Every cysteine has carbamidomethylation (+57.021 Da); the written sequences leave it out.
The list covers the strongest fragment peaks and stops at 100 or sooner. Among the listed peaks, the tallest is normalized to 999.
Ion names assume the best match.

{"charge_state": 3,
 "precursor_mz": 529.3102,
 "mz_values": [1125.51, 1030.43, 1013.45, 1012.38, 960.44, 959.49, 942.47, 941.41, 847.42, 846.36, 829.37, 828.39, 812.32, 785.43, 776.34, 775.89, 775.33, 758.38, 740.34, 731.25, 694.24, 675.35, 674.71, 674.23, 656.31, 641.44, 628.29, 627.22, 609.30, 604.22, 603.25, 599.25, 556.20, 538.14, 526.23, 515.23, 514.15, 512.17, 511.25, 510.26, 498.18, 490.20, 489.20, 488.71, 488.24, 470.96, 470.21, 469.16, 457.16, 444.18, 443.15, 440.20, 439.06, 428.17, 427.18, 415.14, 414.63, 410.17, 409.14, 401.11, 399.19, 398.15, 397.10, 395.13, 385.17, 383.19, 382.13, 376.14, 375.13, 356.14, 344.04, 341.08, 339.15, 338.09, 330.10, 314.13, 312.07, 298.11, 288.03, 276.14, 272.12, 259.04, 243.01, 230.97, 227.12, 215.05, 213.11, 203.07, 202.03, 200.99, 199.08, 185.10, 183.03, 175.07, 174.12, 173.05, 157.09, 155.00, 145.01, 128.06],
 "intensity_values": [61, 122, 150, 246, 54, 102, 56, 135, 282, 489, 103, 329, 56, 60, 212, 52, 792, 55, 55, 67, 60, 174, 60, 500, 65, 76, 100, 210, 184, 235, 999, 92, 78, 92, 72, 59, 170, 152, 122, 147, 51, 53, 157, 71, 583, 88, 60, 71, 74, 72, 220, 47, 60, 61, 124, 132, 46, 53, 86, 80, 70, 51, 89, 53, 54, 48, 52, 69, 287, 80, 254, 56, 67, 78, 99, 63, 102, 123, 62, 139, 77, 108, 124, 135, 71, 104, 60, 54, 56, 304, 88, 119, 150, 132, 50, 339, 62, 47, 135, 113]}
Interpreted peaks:
  173.05 a2
  175.07 y1
  183.03 b2-H2O
  200.99 b2
  259.04 y2-NH3
  276.14 y2
  312.07 b3-H2O
  330.10 b3
  375.13 y3
  376.14 y3 13C
  397.10 b8-H2O²⁺
  443.15 b4
  444.18 b4 13C
  488.24 y4
  538.14 b5-H2O
  556.20 b5
  599.25 a6
  603.25 y5
  604.22 y5 13C
  609.30 b6-H2O
  627.22 b6
  628.29 b6 13C
  674.23 y6
  740.34 b7
  775.33 y7
  846.36 y8
  847.42 y8 13C
  941.41 y9-H2O
  959.49 y9
  960.44 y9 13C
  1030.43 y10
Peptide: VTELIALATADLVTR
ID confidence: confident
Next best: none in contention
Elemental formula: C70H124N18O23
Calculated monoisotopic mass: 1584.9087 Da
Precursor mass error: +0.1 ppm
Matched intensity: 53%
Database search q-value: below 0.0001
Order taken from the database: V1-T2

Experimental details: The origin of the sample is Trichodesmium erythraeum IMS101. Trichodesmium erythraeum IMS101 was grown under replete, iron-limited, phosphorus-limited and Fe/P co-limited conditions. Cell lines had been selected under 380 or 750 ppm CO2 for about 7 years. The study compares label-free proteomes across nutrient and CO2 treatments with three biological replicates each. Proteins were digested with trypsin. Instrument used: Orbitrap Fusion. Fragment m/z values are accurate only to about 0.5.